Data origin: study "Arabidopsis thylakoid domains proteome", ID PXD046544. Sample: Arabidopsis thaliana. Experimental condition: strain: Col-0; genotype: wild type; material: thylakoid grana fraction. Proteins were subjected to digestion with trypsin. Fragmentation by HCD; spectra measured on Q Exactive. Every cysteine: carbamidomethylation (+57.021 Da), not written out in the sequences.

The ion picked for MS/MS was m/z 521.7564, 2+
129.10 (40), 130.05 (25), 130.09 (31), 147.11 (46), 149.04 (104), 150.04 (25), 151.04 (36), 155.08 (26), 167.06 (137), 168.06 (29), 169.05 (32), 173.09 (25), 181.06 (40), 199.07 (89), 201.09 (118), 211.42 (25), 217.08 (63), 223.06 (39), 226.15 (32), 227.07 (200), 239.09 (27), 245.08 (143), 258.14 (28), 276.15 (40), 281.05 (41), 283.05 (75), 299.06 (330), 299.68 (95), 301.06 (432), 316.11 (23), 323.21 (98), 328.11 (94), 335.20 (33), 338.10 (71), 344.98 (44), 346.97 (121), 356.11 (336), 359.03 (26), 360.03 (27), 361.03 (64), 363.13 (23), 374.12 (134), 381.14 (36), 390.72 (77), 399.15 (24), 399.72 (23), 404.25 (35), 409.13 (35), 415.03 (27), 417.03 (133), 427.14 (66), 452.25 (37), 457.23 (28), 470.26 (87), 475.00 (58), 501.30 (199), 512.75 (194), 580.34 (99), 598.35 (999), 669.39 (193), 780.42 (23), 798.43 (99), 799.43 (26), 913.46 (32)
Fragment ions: 147.11 is y1 | 276.15 is y2 | 404.25 is y3 | 501.30 is y4 | 598.35 is y5 | 299.68 is y5 2+ | 669.39 is y6 | 335.20 is y6 2+ | 798.43 is y7 | 399.72 is y7 2+ | 913.46 is y8 | 457.23 is y8 2+ | 245.08 is b2 | 374.12 is b3 | 129.10 is y1-H2O | 130.09 is y1-NH3 | 258.14 is y2-H2O | 580.34 is y5-H2O | 780.42 is y7-H2O | 390.72 is y7-H2O 2+ | 227.07 is b2-H2O | 356.11 is b3-H2O | 427.14 is b4-H2O | 217.08 is a2 | 512.75 is p-H2O 2+ | 173.09 is int EA-CO | 201.09 is int EA | 226.15 is int PK | 316.11 is int DEA | 323.21 is int PPK | 452.25 is int PPKE
Top hit: EDEAPPKEK
Est. probability: 99%
Modified residues: none | Formula: C44H71N11O18 | Monoisotopic mass: 1041.4979 Da | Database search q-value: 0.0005 | Neutral mass: 1041.498 Da